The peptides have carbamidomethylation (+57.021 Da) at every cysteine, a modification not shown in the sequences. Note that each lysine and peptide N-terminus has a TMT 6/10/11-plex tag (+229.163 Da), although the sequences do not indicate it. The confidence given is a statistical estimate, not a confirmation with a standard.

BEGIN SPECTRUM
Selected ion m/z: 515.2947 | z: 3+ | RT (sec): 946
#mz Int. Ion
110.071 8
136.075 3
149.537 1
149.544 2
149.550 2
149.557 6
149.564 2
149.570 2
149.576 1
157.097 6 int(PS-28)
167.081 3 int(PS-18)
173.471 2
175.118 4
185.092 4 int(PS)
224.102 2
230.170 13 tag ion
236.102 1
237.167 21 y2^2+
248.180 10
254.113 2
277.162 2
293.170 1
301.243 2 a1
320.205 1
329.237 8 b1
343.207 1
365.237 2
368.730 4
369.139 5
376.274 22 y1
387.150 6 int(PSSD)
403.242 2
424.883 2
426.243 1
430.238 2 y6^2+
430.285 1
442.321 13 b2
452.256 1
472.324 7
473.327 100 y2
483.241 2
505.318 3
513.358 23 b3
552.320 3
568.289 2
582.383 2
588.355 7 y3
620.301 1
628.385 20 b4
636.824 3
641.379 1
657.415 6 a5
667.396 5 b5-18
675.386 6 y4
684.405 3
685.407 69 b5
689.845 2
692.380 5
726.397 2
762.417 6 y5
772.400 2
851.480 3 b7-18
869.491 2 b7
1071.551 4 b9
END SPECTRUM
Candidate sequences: {"VLADGPSSDPK": "near certain, 99%"}
Mass error: -2.4 ppm | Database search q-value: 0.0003 | Protein: 60S ribosomal protein L14-like protein (CTHT_0014490, G0S1R0) | Protein positions: 39-49 | Precursor neutral mass: 1542.862 Da

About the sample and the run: The specimen is from Thermochaetoides thermophila. Sample conditions: strain: CGMCC 3.17990; material: mycelium; medium: CCM medium; time: 3 days growth; temperature: 30, 50 and 55 °C mixed in one TMT set; fraction: 12. Peptides were generated by digestion with trypsin. The instrument in this experiment was Q Exactive Plus; ions were fragmented by HCD.